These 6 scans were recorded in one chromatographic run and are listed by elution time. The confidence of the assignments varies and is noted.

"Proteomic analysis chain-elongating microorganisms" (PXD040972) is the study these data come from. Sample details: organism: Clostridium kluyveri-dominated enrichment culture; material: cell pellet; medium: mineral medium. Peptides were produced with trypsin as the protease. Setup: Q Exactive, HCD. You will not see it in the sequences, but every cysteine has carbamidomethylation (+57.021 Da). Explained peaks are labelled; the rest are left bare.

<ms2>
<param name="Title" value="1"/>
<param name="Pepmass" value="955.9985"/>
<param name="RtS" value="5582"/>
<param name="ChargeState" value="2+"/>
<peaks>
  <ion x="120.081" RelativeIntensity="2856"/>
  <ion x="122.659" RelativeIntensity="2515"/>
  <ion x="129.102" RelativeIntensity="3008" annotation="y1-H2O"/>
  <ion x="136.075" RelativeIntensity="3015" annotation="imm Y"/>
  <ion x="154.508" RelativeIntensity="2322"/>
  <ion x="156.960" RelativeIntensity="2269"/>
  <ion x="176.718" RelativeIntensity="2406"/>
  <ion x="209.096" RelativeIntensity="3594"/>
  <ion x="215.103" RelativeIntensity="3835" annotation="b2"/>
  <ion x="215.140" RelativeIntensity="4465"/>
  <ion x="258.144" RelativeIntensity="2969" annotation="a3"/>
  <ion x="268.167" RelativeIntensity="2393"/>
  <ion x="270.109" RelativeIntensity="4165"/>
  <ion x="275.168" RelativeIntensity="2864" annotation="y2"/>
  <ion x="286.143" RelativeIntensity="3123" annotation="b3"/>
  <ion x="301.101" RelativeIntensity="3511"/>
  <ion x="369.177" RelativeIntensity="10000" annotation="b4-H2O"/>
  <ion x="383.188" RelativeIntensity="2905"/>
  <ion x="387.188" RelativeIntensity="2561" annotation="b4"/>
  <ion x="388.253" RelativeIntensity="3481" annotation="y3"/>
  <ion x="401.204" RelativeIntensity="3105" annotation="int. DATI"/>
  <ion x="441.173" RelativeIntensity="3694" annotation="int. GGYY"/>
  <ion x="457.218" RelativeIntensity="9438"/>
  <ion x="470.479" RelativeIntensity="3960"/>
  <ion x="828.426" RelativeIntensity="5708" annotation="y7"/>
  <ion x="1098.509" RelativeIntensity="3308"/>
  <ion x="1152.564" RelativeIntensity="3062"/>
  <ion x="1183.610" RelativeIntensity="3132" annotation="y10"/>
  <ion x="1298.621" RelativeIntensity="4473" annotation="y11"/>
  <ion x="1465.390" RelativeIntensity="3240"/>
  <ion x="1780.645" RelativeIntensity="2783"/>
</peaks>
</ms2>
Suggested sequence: VDATIIDQQVGGYYIQK - very high, 99%
Share of listed intensity explained: 48% | Bond coverage: 8 of 16 | Order not fixed by the main ion series: V1-D2, Q8-V10, G11-Y14, Q16-K17

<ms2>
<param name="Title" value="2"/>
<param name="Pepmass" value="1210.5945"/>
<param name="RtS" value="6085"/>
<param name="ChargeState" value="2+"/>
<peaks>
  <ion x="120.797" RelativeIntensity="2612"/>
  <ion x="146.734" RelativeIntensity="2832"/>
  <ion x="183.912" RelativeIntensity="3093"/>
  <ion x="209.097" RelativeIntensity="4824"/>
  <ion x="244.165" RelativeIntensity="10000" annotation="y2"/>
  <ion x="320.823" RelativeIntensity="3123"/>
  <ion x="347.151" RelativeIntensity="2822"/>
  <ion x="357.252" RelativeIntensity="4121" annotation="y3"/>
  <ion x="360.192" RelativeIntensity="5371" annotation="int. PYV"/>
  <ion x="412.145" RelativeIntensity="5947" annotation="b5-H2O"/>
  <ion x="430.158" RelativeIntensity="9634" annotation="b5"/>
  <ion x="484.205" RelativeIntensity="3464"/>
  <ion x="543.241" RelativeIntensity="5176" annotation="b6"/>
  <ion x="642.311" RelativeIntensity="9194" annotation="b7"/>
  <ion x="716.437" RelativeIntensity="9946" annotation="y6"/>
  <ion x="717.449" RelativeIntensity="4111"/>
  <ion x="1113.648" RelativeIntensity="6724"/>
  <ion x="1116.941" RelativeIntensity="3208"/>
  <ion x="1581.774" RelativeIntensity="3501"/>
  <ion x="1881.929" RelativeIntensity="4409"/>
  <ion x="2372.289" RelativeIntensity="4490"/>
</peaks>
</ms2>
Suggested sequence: AGDADIVVVGGMENM(ox)SAAPYVLPK - low, 55%; else AGDADIVVVGGM(ox)ENMSAAPYVLPK - very low, 35%

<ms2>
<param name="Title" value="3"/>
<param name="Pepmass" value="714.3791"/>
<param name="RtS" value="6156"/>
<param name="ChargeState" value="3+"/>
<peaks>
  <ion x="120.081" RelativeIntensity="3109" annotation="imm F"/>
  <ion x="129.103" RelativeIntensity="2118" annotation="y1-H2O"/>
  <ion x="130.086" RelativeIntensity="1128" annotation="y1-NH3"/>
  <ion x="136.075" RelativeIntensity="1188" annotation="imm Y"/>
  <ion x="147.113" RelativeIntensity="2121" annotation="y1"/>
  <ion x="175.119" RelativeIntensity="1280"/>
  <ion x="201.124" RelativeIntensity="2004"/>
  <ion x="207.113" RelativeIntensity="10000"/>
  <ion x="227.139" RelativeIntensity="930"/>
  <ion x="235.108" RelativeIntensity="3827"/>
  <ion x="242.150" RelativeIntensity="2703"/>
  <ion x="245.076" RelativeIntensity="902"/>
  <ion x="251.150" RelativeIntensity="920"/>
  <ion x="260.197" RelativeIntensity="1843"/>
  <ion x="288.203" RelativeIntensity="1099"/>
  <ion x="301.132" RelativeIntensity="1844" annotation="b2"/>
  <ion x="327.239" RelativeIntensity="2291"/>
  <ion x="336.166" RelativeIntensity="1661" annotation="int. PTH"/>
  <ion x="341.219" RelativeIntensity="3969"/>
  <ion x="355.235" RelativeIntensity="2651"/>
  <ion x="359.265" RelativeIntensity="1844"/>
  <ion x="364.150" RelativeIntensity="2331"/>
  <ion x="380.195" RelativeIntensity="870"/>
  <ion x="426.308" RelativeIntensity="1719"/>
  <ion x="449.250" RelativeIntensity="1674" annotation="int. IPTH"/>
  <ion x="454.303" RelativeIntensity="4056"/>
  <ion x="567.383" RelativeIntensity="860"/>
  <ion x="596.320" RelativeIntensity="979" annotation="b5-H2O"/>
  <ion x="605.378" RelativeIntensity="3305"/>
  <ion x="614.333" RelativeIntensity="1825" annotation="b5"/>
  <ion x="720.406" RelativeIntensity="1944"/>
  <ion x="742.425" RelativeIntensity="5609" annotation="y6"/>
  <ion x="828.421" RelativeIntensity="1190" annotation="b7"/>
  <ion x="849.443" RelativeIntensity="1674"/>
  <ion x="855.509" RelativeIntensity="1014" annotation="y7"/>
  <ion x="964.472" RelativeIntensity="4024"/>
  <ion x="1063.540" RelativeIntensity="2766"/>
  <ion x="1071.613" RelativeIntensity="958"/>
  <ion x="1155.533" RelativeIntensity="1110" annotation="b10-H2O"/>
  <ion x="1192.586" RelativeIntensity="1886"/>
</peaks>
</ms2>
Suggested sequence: YHSLIVDEESIIPTHIFK - high, 90%
Share of listed intensity explained: 30% | Bond coverage: 6 of 17 | Order not fixed by the main ion series: Y1-H2, S3-I5, V6-D7, E8-I11, P13-F17

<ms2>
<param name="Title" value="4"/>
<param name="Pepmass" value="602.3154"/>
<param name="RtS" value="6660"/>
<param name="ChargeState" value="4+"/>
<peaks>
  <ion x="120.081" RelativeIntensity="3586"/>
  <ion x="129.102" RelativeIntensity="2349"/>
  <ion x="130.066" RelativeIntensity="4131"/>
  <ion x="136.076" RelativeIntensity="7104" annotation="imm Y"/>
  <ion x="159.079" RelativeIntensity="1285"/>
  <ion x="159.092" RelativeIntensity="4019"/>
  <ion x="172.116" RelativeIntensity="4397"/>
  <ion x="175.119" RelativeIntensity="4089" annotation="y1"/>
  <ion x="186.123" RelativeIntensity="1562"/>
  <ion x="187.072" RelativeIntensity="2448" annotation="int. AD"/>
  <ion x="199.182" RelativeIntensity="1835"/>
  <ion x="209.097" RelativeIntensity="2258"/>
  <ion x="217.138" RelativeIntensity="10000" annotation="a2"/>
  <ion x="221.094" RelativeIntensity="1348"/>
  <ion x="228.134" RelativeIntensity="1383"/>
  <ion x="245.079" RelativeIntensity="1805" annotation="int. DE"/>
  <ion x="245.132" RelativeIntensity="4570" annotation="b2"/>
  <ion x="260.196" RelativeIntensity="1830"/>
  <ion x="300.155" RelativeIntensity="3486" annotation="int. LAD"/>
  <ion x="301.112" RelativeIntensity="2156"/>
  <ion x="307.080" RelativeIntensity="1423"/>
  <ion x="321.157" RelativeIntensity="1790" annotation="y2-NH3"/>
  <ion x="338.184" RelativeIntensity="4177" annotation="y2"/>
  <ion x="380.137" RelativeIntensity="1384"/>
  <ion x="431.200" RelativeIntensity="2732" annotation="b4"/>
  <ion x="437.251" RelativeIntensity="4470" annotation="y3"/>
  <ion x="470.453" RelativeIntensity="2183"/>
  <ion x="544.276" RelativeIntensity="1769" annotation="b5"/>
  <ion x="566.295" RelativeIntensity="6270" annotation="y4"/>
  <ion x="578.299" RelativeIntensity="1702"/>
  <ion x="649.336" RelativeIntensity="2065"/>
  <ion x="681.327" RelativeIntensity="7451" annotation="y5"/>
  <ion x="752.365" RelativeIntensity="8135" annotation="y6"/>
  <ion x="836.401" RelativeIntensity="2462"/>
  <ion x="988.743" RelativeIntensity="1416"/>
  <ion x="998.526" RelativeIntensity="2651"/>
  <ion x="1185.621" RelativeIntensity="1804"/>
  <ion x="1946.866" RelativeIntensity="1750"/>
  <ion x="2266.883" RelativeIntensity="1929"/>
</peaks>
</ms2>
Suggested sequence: MLADIVKEHDLYLIADEVYR - high, 90%
Share of listed intensity explained: 57% | Bond coverage: 9 of 19 | Order not fixed by the main ion series: M1-L2, A3-D4, V6-I14

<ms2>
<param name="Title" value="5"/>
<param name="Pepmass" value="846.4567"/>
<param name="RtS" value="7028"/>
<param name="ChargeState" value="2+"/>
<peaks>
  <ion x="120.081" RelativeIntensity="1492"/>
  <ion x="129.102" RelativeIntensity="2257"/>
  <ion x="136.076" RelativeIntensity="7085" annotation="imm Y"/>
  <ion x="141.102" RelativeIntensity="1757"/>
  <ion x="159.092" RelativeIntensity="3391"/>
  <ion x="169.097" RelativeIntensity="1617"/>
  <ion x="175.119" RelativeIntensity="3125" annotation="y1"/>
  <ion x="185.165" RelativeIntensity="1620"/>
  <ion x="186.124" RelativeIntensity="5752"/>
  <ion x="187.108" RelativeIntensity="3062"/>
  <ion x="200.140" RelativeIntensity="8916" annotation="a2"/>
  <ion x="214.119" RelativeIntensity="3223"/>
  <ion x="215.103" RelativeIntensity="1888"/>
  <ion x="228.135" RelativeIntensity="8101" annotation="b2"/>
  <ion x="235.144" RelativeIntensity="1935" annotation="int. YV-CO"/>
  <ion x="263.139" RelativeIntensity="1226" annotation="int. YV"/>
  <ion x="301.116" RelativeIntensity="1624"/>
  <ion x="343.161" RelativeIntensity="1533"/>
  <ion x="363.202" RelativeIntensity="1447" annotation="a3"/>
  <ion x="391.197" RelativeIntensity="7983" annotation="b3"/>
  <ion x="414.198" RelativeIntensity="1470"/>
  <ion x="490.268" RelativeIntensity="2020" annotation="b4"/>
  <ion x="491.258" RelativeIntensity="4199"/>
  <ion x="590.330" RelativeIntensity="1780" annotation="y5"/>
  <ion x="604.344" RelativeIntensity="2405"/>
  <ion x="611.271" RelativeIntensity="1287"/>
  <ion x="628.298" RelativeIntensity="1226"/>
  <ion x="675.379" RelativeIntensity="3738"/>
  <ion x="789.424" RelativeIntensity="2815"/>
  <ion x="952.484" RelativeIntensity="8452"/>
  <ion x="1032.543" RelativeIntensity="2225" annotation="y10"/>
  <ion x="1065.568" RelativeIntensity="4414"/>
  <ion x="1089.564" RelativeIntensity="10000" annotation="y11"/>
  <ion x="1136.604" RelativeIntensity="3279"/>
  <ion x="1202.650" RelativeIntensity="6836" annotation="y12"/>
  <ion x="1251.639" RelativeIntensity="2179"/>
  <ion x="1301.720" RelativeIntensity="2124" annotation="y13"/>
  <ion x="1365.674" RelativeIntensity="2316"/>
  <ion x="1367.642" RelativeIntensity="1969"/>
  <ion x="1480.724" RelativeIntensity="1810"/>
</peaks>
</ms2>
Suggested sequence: NIYVIGGNASISQSIR - very high, 99%
Share of listed intensity explained: 48% | Bond coverage: 7 of 15 | Order not fixed by the main ion series: N1-I2, G7-I11, S12-I15

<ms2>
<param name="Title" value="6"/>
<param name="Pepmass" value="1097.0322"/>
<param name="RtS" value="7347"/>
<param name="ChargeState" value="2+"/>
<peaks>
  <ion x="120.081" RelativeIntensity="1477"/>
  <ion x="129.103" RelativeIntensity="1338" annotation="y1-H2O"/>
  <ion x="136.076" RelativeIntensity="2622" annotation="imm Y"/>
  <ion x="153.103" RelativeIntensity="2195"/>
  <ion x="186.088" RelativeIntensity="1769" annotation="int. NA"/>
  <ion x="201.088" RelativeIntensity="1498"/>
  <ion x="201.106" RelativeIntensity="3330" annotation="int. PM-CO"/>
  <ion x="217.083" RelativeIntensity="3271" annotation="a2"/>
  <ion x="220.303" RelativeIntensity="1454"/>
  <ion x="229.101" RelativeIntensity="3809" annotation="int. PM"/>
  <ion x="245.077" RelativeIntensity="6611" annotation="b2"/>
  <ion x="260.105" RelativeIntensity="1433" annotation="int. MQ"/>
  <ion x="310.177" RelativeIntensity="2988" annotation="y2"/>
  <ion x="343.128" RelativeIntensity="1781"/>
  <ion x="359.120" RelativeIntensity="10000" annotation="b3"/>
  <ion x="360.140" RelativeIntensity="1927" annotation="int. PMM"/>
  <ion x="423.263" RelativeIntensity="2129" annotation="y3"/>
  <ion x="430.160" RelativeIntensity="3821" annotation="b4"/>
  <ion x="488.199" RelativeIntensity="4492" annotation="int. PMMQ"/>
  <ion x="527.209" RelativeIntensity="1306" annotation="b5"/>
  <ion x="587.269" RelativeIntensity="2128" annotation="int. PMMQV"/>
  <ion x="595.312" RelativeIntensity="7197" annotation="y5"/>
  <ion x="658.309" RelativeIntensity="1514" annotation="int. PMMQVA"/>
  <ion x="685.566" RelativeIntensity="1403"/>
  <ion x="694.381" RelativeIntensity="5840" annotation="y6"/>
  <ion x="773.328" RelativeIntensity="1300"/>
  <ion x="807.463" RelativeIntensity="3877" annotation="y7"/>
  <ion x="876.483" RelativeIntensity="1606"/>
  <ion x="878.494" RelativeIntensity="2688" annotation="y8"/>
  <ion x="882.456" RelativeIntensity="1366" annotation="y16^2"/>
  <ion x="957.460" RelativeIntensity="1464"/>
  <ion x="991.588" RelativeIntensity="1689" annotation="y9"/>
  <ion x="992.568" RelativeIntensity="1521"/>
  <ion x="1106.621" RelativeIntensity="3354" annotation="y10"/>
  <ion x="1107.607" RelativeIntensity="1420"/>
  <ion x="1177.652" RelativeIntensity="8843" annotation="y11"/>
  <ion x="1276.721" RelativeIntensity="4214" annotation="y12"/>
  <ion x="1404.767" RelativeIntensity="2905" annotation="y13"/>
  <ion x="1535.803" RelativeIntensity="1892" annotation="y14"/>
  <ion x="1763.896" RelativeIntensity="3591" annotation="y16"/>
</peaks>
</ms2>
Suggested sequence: DENAPMMQVADLAIVGDLYK - very high, 99%
Share of listed intensity explained: 86% | Bond coverage: 16 of 19 | Order not fixed by the main ion series: D1-E2, G16-D17, Y19-K20